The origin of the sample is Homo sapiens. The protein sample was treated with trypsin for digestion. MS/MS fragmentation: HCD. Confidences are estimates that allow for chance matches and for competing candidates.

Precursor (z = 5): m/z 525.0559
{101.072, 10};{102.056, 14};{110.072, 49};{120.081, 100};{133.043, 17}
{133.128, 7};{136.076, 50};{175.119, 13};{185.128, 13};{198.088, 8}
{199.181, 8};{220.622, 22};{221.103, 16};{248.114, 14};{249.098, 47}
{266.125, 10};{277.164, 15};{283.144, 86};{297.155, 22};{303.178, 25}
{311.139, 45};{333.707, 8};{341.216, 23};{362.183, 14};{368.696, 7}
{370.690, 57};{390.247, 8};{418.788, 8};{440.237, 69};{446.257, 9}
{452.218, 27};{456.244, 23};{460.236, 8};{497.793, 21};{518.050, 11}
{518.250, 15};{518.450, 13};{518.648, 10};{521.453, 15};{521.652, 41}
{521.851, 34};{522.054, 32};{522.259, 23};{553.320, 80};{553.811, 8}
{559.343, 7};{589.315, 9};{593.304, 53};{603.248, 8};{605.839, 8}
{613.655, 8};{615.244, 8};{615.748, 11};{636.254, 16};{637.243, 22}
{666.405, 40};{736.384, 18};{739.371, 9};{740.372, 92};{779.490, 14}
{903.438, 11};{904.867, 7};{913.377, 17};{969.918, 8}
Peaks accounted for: {"y1 +R": 175.12, "y2 +Q": 303.18, "y3 +H": 440.24, "y3++": 220.62, "y4 +L": 553.32, "y4++": 277.16, "y5 +I": 666.41, "y5++": 333.71, "y6 +L": 779.49, "y6++": 390.25, "y9++ +GSA": 497.79, "y16+++": 613.66, "b2 +QH": 266.13, "b2-H2O": 248.11, "b2-NH3": 249.10, "b3-NH3": 362.18, "b5-H2O": 636.25, "b5-NH3": 637.24, "b16-NH3++": 913.38, "b17-NH3++": 969.92, "a1": 101.07, "parent-H2O^5": 521.45, "parent-NH3^5": 521.65, "internal-AL": 185.13, "imm. E": 102.06, "imm. H": 110.07, "imm. F": 120.08, "imm. C(cam)": 133.04, "parent-NH3^5 iso1": 521.85, "parent-NH3^5 iso2": 522.05, "parent-NH3^5 iso3": 522.26}
Best candidate: QHIC(cam)DEC(cam)GKHFSQGSALILHQR [0.90]
Modifications: carbamidomethylation on C4 and carbamidomethylation on C7; Calculated mass: 2620.2387 Da; Share of listed intensity explained: 54%; Cleavages seen: 9 of 21; Organism: Homo sapiens; Order not shown by the fragments: Q1-H2, I3-E6, C7-Q13, G14-A16